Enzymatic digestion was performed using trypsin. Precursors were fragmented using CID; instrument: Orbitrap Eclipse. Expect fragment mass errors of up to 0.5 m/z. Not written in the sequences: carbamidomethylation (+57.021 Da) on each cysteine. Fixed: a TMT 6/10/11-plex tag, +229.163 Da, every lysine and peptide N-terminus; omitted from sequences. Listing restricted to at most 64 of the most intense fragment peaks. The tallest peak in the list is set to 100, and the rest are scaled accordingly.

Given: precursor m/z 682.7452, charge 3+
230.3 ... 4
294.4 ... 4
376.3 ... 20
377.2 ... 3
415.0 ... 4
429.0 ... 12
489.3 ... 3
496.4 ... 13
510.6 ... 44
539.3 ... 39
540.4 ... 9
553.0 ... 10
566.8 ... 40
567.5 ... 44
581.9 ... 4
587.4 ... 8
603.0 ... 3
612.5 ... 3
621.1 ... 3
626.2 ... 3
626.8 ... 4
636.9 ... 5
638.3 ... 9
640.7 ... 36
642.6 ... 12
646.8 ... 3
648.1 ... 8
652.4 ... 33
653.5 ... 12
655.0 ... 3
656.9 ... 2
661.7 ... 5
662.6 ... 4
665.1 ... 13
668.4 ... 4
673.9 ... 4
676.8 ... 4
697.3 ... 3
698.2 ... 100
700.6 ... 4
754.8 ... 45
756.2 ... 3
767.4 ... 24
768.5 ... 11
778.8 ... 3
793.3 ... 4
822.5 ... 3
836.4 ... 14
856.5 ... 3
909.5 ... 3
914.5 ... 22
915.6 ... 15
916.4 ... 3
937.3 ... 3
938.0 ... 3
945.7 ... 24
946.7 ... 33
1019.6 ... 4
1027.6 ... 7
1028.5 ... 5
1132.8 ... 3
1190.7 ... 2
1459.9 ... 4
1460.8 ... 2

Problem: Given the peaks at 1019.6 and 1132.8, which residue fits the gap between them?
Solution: The step is 113.2; leucine or isoleucine (L/I) has residue mass 113.1 and matches it.

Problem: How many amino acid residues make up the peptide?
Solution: Its length is 11 residues.

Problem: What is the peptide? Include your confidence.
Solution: KPTAYLFDLYK
Confidence: confident, 99%

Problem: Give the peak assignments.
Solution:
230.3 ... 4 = ?
294.4 ... 4 = b1^2
376.3 ... 20 = y1
377.2 ... 3 = y1 13C
415.0 ... 4 = ?
429.0 ... 12 = b4^2
489.3 ... 3 = ?
496.4 ... 13 = ?
510.6 ... 44 = b5^2
539.3 ... 39 = y2
540.4 ... 9 = y2 13C
553.0 ... 10 = ?
566.8 ... 40 = b6^2
567.5 ... 44 = ?
581.9 ... 4 = ?
587.4 ... 8 = b1
603.0 ... 3 = ?
612.5 ... 3 = ?
621.1 ... 3 = ?
626.2 ... 3 = ?
626.8 ... 4 = ?
636.9 ... 5 = ?
638.3 ... 9 = ?
640.7 ... 36 = b7^2
642.6 ... 12 = ?
646.8 ... 3 = ?
648.1 ... 8 = ?
652.4 ... 33 = y3
653.5 ... 12 = y3 13C
655.0 ... 3 = ?
656.9 ... 2 = ?
661.7 ... 5 = ?
662.6 ... 4 = ?
665.1 ... 13 = ?
668.4 ... 4 = ?
673.9 ... 4 = ?
676.8 ... 4 = precursor-18^3
697.3 ... 3 = ?
698.2 ... 100 = b8^2
700.6 ... 4 = ?
754.8 ... 45 = b9^2
756.2 ... 3 = ?
767.4 ... 24 = y4
768.5 ... 11 = ?
778.8 ... 3 = ?
793.3 ... 4 = ?
822.5 ... 3 = ?
836.4 ... 14 = b10^2
856.5 ... 3 = b4
909.5 ... 3 = ?
914.5 ... 22 = y5
915.6 ... 15 = y5 13C
916.4 ... 3 = ?
937.3 ... 3 = ?
938.0 ... 3 = ?
945.7 ... 24 = ?
946.7 ... 33 = ?
1019.6 ... 4 = b5
1027.6 ... 7 = y6
1028.5 ... 5 = y6 13C
1132.8 ... 3 = b6
1190.7 ... 2 = y7
1459.9 ... 4 = y10
1460.8 ... 2 = y10 13C

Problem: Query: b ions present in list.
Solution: b1, b4, b5, b6, b7, b8, b9 and b10.

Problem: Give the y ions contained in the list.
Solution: y1, y2, y3, y4, y5, y6, y7 and y10.

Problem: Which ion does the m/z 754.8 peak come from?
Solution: Assignment for m/z 754.8: b9^2, i.e. the first 9 residues (KPTAYLFDL), charge 2+.